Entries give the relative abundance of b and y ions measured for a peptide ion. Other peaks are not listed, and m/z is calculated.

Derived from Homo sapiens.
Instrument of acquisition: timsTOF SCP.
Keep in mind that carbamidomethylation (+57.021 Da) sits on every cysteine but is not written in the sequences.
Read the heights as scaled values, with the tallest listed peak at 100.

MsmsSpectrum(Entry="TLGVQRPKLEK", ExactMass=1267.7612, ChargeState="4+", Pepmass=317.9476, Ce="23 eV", mass=np.array([276.16,385.75,440.77,449.78,527.82,614.39,752.44,770.49,880.54,898.55]), rel=np.array([96,96,73,100,74,35,44,54,51,64]), ann=["y2","y6^2","b8^2","y7^2","y9^2","y5","b7","y6","b8","y7"])

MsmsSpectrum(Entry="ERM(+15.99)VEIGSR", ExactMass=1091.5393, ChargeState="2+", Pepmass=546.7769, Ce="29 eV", mass=np.array([319.17,432.26,561.30,660.37,661.30,807.40,831.40]), rel=np.array([100,69,37,68,62,55,93]), ann=["y3","y4","y5","y6","b5","y7","b7"])

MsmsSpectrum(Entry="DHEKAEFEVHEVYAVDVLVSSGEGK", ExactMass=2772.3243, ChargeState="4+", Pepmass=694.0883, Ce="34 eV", mass=np.array([382.14,564.26,581.27,663.33,776.40,776.41,892.42,949.93]), rel=np.array([19,22,66,38,68,57,100,61]), ann=["b3","y6","b5","y7","y15^2","y8","b15^2","b16^2"])

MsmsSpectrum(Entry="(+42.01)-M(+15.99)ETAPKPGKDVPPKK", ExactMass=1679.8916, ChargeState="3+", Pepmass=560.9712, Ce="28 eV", mass=np.array([372.26,420.14,469.31,483.29,568.38,595.87,631.39,681.91,746.43,965.58]), rel=np.array([71,42,63,100,65,91,78,44,89,19]), ann=["y3","b3","y4","y9^2","y5","y11^2","y12^2","y13^2","y14^2","y9"])

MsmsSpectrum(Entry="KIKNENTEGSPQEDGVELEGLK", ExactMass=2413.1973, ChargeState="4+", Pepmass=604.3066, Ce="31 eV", mass=np.array([260.20,317.22,370.28,394.23,446.26,479.25,544.78,551.28,559.34,599.81,608.81,613.37,663.84,688.39,727.41,728.36,729.36,785.87,787.46,814.38,828.46,844.48,928.44,957.50,959.50,1014.52,1078.01,1088.55,1101.55]), rel=np.array([60,74,52,46,80,53,92,92,63,24,76,52,63,100,54,75,35,64,77,54,58,36,68,27,87,50,58,43,56]), ann=["y2","y3","b3","y7^2","y4","b8^2","y10^2","b10^2","y5","b11^2","y11^2","b5","b12^2","y6","b6","b13^2","y14^2","b14^2","y7","b15^2","b7","y8","b17^2","b8","y9","b9","b20^2","y10","b10"])

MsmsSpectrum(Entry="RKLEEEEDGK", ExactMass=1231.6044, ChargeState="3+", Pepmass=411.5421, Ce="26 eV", mass=np.array([319.16,393.21,448.20,457.73,515.25,527.33,577.25,656.37,706.29,835.33]), rel=np.array([70,100,52,93,90,66,94,48,51,50]), ann=["y3","b6^2","y4","b7^2","b8^2","b4","y5","b5","y6","y7"])

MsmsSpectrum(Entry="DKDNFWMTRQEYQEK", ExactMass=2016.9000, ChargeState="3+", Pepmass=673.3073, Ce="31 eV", mass=np.array([244.13,404.21,606.79,620.27,699.83,807.85,830.38,871.88,887.90,936.40,1038.43]), rel=np.array([77,76,63,61,46,8,100,57,48,74,39]), ann=["b2","y3","y9^2","b5","y10^2","b12^2","y12^2","b13^2","y13^2","b14^2","b8"])